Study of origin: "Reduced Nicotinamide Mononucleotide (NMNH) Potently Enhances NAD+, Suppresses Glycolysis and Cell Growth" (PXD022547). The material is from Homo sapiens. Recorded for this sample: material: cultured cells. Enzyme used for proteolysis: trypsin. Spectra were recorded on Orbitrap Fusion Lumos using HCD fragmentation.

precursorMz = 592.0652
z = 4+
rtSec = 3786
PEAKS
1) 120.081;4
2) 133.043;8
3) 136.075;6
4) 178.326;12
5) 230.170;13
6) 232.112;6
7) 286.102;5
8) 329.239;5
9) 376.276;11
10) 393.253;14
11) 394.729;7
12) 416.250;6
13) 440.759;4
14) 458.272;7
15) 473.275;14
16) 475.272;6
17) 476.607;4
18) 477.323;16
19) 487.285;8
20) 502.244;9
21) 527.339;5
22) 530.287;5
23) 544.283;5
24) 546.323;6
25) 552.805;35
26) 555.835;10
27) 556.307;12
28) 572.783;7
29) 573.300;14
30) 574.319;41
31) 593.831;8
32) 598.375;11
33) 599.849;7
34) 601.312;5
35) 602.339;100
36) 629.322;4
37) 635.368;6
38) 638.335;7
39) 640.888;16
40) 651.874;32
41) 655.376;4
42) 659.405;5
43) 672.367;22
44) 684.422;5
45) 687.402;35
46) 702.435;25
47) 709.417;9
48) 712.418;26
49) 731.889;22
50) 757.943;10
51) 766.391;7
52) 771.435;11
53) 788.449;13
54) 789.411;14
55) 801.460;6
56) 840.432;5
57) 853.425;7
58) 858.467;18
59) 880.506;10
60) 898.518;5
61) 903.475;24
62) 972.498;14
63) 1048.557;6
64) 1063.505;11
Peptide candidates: {"(+229.16)-WGTLTDC(+57.02)VVMRDPQTK(+229.16)": 0.99}
Mods: a TMT 6/10/11-plex tag on the N-terminus, carbamidomethylation on C7 and a TMT 6/10/11-plex tag on K16
Formula: C97[13C]8H171N25[15N]2O30S2
Calculated mass: 2364.2336 Da
Mass error: -0.8 ppm
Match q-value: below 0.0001
Source protein: Heterogeneous nuclear ribonucleoprotein A3 (HNRNPA3, P51991)
Position in protein: 58-73
Labelled peaks: 376.28 y1, 477.32 y2, 702.44 y4, 487.29 y6(2+), 552.81 y7(2+), 602.34 y8(2+), 651.87 y9(2+), 731.89 y10(2+), 416.25 b1, 473.28 b2, 574.32 b3, 687.40 b4, 788.45 b5, 903.48 b6, 1063.51 b7, 684.42 y4-H2O, 593.83 y8-NH3(2+), 556.31 b3-H2O, 546.32 a3, 659.41 a4, 502.24 int(VMRD), 133.04 imm C(cam), 230.17 whole tag